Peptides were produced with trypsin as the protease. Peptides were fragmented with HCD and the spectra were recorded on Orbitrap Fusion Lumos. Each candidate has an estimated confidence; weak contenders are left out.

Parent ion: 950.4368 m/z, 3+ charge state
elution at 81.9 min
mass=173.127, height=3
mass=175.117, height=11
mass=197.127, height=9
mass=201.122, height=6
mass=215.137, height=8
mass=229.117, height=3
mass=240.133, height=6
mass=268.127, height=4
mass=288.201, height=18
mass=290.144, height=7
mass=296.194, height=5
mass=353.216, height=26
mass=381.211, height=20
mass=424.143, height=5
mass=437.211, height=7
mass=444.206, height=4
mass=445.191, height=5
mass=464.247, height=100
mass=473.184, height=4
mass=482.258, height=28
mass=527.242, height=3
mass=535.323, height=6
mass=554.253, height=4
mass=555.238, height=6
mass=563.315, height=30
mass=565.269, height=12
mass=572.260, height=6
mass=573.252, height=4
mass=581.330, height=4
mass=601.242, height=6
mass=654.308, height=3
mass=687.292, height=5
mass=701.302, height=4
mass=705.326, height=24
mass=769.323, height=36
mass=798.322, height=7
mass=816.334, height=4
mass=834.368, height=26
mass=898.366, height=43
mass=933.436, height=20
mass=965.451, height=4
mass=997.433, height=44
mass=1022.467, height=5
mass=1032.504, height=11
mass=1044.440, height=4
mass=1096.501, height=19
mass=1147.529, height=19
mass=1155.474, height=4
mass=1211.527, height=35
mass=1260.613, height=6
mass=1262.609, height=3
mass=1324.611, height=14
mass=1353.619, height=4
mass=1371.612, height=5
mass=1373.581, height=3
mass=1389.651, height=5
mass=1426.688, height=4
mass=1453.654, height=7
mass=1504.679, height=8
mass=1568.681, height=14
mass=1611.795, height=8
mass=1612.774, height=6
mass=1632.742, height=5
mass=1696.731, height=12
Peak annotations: y1 +R = 175.117; y2 +D = 290.144; y3 +F = 437.211; y4 +Q = 565.269; y6 +GM[Oxidation] = 769.323; y7 +E = 898.366; y8 +V = 997.433; y9 +V = 1096.501; y10 +D = 1211.527; y11 +L = 1324.611; y12 +E = 1453.654; y13 +D = 1568.681; y14 +Q = 1696.731; b3 +[Glu->pyro-Glu]-EGV = 268.127; b4 +I = 381.211; b5 +T = 482.258; b6 +V = 581.330; y6-CH4SO = 705.326; y7-CH4SO = 834.368; y8-CH4SO = 933.436; y9-CH4SO = 1032.504; y10-CH4SO = 1147.529; y11-CH4SO = 1260.613; y12-CH4SO = 1389.651; y13-CH4SO = 1504.679; y14-CH4SO = 1632.742; b5-H2O = 464.247; b6-H2O = 563.315; b10-H2O = 965.451; b11-H2O = 1022.467; a3 = 240.133; a4 = 353.216; int(TV-CO) = 173.127; int(IT-H2O) = 197.127; int(TV) = 201.122; int(IT) = 215.137; int(VE) = 229.117; int(TVED) = 445.191; int(DELD) = 473.184
Match: [Glu->pyro-Glu]-EGVITVEDGTGLQDELDVVEGM[Oxidation]QFDR
Probability: 0.75
Competing matches: something unlisted (0.25)
Measured neutral mass: 2848.289 Da